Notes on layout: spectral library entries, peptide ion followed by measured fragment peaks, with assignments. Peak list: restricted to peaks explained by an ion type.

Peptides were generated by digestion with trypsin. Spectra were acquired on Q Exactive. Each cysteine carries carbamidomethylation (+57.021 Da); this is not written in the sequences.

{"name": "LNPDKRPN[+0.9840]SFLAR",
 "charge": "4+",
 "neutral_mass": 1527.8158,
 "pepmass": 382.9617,
 "ions": [
  {"mz": 157.13, "intensity": 12, "ann": "internal LA-CO"},
  {"mz": 158.09, "intensity": 13, "ann": "y(1)-NH3"},
  {"mz": 175.12, "intensity": 75, "ann": "y(1)"},
  {"mz": 185.13, "intensity": 4, "ann": "internal LA"},
  {"mz": 200.14, "intensity": 12, "ann": "a(2)"},
  {"mz": 211.11, "intensity": 18, "ann": "b(2)-NH3"},
  {"mz": 213.09, "intensity": 10, "ann": "internal PD"},
  {"mz": 228.13, "intensity": 25, "ann": "b(2)"},
  {"mz": 229.13, "intensity": 9, "ann": "y(2)-NH3"},
  {"mz": 246.16, "intensity": 100, "ann": "y(2)"},
  {"mz": 359.24, "intensity": 69, "ann": "y(3)"},
  {"mz": 428.56, "intensity": 2, "ann": "b(11)^3"},
  {"mz": 434.57, "intensity": 16, "ann": "y(11)^3"},
  {"mz": 497.28, "intensity": 7, "ann": "internal PDKR"},
  {"mz": 506.31, "intensity": 4, "ann": "y(4)"},
  {"mz": 545.31, "intensity": 55, "ann": "y(9)^2"},
  {"mz": 593.34, "intensity": 9, "ann": "y(5)"},
  {"mz": 602.82, "intensity": 45, "ann": "y(10)^2"},
  {"mz": 651.35, "intensity": 12, "ann": "y(11)^2"},
  {"mz": 709.36, "intensity": 2, "ann": "internal PDKRPN[+0.9840]"},
  {"mz": 805.42, "intensity": 8, "ann": "y(7)"}
]}
Match confidence: 95%

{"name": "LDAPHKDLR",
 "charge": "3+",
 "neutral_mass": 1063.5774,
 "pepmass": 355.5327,
 "ions": [
  {"mz": 158.09, "intensity": 6, "ann": "y(1)-NH3"},
  {"mz": 175.12, "intensity": 63, "ann": "y(1)"},
  {"mz": 201.12, "intensity": 9, "ann": "a(2)"},
  {"mz": 207.12, "intensity": 4, "ann": "internal PH-CO"},
  {"mz": 229.12, "intensity": 4, "ann": "b(2)"},
  {"mz": 235.12, "intensity": 20, "ann": "internal PH"},
  {"mz": 288.20, "intensity": 100, "ann": "y(2)"},
  {"mz": 334.70, "intensity": 36, "ann": "y(5)^2"},
  {"mz": 383.22, "intensity": 45, "ann": "y(6)^2"},
  {"mz": 403.23, "intensity": 11, "ann": "y(3)"},
  {"mz": 418.74, "intensity": 6, "ann": "y(7)^2"},
  {"mz": 476.25, "intensity": 16, "ann": "y(8)^2"},
  {"mz": 478.24, "intensity": 7, "ann": "internal PHKD"},
  {"mz": 531.32, "intensity": 31, "ann": "y(4)"},
  {"mz": 668.38, "intensity": 23, "ann": "y(5)"},
  {"mz": 765.44, "intensity": 11, "ann": "y(6)"}
]}
Match confidence: 99%

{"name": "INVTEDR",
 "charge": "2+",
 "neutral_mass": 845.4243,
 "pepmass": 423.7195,
 "ions": [
  {"mz": 173.13, "intensity": 12, "ann": "internal VT-CO"},
  {"mz": 175.12, "intensity": 71, "ann": "y(1)"},
  {"mz": 183.11, "intensity": 22, "ann": "internal VT-H2O"},
  {"mz": 200.14, "intensity": 14, "ann": "a(2)"},
  {"mz": 201.12, "intensity": 25, "ann": "internal VT"},
  {"mz": 211.11, "intensity": 18, "ann": "b(2)-NH3"},
  {"mz": 228.13, "intensity": 48, "ann": "b(2)"},
  {"mz": 273.12, "intensity": 4, "ann": "y(2)-NH3"},
  {"mz": 290.15, "intensity": 29, "ann": "y(2)"},
  {"mz": 419.19, "intensity": 25, "ann": "y(3)"},
  {"mz": 520.24, "intensity": 71, "ann": "y(4)"},
  {"mz": 619.30, "intensity": 85, "ann": "y(5)"},
  {"mz": 716.32, "intensity": 31, "ann": "y(6)-NH3"},
  {"mz": 733.35, "intensity": 100, "ann": "y(6)"}
]}
Match confidence: 99%

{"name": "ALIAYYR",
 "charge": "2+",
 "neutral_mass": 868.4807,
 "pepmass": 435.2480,
 "ions": [
  {"mz": 136.08, "intensity": 18, "ann": "immonium Y"},
  {"mz": 157.13, "intensity": 89, "ann": "a(2)"},
  {"mz": 158.09, "intensity": 7, "ann": "y(1)-NH3"},
  {"mz": 175.12, "intensity": 27, "ann": "y(1)"},
  {"mz": 185.13, "intensity": 41, "ann": "b(2)"},
  {"mz": 298.21, "intensity": 1, "ann": "b(3)"},
  {"mz": 321.16, "intensity": 15, "ann": "y(2)-NH3"},
  {"mz": 338.18, "intensity": 4, "ann": "y(2)"},
  {"mz": 484.22, "intensity": 6, "ann": "y(3)-NH3"},
  {"mz": 501.25, "intensity": 31, "ann": "y(3)"},
  {"mz": 572.28, "intensity": 100, "ann": "y(4)"},
  {"mz": 685.37, "intensity": 88, "ann": "y(5)"}
]}
Match confidence: 99%